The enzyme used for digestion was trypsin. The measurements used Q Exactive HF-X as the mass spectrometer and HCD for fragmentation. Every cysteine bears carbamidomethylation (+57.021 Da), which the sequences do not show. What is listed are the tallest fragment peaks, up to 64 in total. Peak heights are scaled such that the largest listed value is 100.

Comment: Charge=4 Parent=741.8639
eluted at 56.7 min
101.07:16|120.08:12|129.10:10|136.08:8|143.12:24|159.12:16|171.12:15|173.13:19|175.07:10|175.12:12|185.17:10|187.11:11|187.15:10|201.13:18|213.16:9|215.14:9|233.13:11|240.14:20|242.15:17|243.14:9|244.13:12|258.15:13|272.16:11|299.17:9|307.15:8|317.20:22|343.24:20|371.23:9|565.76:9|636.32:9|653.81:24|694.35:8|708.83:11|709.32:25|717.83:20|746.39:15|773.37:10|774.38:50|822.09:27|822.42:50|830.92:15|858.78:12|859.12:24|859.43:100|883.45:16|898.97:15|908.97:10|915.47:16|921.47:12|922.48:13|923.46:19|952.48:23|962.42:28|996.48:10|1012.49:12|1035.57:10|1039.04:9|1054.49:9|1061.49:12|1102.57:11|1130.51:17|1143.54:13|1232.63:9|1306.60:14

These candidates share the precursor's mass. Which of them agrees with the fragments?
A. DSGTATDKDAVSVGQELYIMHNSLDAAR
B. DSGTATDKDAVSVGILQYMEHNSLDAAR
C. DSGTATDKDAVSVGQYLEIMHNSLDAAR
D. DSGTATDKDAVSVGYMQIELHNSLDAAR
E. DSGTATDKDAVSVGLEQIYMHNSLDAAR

Answer: B, DSGTATDKDAVSVGILQYMEHNSLDAAR. The counts of b and y ions that match are 10 for A, 16 for B, 10 for C, 10 for D and 11 for E.

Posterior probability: 99%
Annotation: 175.12: y1 | 317.20: y3 | 746.39: y7 | 883.45: y8 | 1012.49: y9 | 1143.54: y10 | 1306.60: y11 | 653.81: y11(2+) | 717.83: y12(2+) | 774.38: y13(2+) | 830.92: y14(2+) | 859.43: y15(2+) | 908.97: y16(2+) | 952.48: y17(2+) | 962.42: b10 | 1061.49: b11 | 708.83: y12-18(2+) | 709.32: y12-17(2+) | 1130.51: b12-18 | 565.76: b12-18(2+) | 175.07: a2 | 143.12: AV-28 internal | 159.12: VS-28 internal | 171.12: AV internal | 173.13: SL-28 internal | 187.11: VS internal | 201.13: SL internal | 240.14: AVS-18 internal | 242.15: LQ internal | 244.13: DK internal | 258.15: AVS internal | 101.07: Imm-Q | 136.08: Imm-Y